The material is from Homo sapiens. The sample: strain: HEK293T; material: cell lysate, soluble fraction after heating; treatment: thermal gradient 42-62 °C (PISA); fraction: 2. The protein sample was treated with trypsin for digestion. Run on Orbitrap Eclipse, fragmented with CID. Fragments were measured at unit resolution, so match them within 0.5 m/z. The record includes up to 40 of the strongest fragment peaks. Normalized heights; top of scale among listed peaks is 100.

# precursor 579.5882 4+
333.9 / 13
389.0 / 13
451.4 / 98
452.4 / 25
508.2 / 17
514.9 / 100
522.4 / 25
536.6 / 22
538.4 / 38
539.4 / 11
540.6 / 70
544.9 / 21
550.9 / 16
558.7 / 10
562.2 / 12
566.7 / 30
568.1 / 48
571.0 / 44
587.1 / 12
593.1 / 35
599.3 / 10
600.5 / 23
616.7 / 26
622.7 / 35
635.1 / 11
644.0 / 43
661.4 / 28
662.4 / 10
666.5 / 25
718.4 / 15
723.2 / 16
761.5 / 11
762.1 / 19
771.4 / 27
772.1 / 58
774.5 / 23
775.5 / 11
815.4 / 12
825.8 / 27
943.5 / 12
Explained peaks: 451.4 is y1; 522.4 is y2; 666.5 is y4; 333.9 is y4 2+; 540.6 is b7 2+; 761.5 is b13 2+; 825.8 is b14 2+; 452.4 is y1 isotope
Rank 1: [TMTpro]-LPSR[Methyl]PPLPGSGGSQSGAK[TMTpro]
Match confidence: favoured